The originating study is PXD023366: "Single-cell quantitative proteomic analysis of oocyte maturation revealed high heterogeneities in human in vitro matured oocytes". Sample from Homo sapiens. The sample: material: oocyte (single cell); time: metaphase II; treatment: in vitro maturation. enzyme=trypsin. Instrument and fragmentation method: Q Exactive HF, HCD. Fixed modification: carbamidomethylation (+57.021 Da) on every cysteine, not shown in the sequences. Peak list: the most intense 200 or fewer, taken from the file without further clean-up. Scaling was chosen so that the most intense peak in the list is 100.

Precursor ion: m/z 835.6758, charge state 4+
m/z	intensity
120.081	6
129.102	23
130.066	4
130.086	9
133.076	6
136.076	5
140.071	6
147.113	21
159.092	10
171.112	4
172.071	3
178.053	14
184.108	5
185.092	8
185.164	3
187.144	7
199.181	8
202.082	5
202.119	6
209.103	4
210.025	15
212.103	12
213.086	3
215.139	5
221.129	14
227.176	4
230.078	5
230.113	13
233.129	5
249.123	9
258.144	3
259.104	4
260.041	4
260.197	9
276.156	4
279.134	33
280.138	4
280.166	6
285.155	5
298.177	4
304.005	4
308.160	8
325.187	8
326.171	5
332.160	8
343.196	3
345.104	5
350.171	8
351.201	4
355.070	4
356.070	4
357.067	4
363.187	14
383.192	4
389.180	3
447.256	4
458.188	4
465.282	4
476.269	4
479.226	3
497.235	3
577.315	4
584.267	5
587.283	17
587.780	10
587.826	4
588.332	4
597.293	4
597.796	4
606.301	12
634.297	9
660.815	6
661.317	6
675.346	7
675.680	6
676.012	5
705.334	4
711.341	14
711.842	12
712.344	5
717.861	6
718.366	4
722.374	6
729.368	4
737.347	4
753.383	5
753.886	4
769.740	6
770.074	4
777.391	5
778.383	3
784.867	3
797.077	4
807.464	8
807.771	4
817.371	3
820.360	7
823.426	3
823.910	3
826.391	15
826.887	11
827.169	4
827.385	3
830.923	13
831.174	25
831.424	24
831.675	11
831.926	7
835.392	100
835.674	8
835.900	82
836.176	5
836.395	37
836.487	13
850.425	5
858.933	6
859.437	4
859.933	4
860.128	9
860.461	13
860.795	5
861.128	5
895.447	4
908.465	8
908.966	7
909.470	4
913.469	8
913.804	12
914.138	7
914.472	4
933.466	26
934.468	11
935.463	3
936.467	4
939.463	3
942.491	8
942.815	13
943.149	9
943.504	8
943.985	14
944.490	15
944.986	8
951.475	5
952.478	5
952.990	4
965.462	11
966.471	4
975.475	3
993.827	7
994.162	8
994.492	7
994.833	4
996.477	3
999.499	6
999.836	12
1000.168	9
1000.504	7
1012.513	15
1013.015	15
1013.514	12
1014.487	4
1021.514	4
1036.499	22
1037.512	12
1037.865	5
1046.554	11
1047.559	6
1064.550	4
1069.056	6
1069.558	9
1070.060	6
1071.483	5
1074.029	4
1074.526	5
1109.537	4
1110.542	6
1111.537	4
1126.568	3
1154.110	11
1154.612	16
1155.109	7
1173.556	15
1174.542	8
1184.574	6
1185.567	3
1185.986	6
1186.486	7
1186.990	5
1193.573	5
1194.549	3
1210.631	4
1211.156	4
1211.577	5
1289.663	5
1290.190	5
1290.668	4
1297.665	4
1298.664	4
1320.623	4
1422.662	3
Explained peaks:
- y1, 147.113
- y2, 260.197
- y9, 951.475
- y10, 1064.550
- y15 2+, 823.910
- y17 3+, 606.301
- y20 2+, 1069.558
- y23 2+, 1211.156
- y23 3+, 807.771
- y25 2+, 1290.190
- b2, 230.113
- b3, 343.196
- b23 3+, 797.077
- b28 3+, 965.462
- y1-H2O, 129.102
- y1-NH3, 130.086
- y4-NH3 2+, 215.139
- y7-H2O, 729.368
- y9-H2O, 933.466
- y10-H2O, 1046.554
- y11-H2O 2+, 587.826
- y12-H2O, 1289.663
- y16-H2O 2+, 850.425
- b2-H2O, 212.103
- b2-NH3, 213.086
- b3-H2O, 325.187
- b3-NH3, 326.171
- b4-NH3, 383.192
- b5-NH3, 497.235
- b6-NH3, 584.267
- b10-H2O, 1014.487
- b11-H2O, 1071.483
- b12-H2O, 1184.574
- b13-H2O, 1297.665
- b14-H2O 2+, 717.861
- b15-H2O 2+, 753.383
- a2, 202.119
- prec-H2O 4+, 831.174
- prec-NH3 4+, 831.424
- prec 4+, 835.674
- int. GNS, 259.104
- int. IGN, 285.155
- F immonium, 120.081
- y11-H2O 2+ isotope, 588.332
- b14-H2O 2+ isotope, 718.366
- b15-H2O 2+ isotope, 753.886
- prec-NH3 4+ isotope, 831.675
- prec-NH3 4+ 2nd isotope, 831.926
- y9-H2O isotope, 934.468
- y9-H2O 2nd isotope, 935.463
- y9-H2O 3rd isotope, 936.467
- y9 isotope, 952.478
- y10-H2O isotope, 1047.559
- y20 2+ isotope, 1070.060
- y12-H2O isotope, 1290.668
- b13-H2O isotope, 1298.664
Call: QTIGNSCGTIGLIHAVAN(-17.03)NQDKLGFEDGSVLK (less likely, 15%); or QTIGNSCGTIGLIHAVANN(-17.03)QDKLGFEDGSVLK (less likely, 15%); or QTIGNSCGTIGLIHAVANNQ(-17.03)DKLGFEDGSVLK (less likely, 10%)
Positional isomers that this scan does not fully resolve.